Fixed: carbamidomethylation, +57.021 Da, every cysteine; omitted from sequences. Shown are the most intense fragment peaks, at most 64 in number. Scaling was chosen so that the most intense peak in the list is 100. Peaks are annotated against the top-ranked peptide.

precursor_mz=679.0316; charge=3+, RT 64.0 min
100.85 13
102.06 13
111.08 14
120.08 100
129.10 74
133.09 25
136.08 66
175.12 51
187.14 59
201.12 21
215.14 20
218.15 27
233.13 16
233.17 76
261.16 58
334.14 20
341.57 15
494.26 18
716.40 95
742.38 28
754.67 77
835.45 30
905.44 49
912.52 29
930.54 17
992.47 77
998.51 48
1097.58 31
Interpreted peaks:
- imm E, 102.06
- imm F, 120.08
- y1-18, 129.10
- imm Y, 136.08
- IT-28 internal, 187.14
- y2-17, 201.12
- IT internal, 215.14
- y2, 218.15
- a2, 233.13
- y4, 494.26
- b6, 716.40
- y6, 742.38
- y7, 905.44
- b8-18, 912.52
- b8, 930.54
- y8, 992.47
Possible identities:
1. M[Oxidation]IKVDLITLSYTFFEAK (very likely)
PTMs: oxidation on M1
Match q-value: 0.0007
Taxon: Homo sapiens
Observed mass: 2034.073 Da
Order not shown by the fragments: M1-L6, I7-T8, T12-F13, F14-E15, A16-K17

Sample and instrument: Conditions of this sample: material: SDS-PAGE gel band of immunoprecipitate; treatment: immunoprecipitation with monoclonal antibody; extract: antibody pull-down, in-gel digest. Protease: trypsin. The data were collected using HCD fragmentation.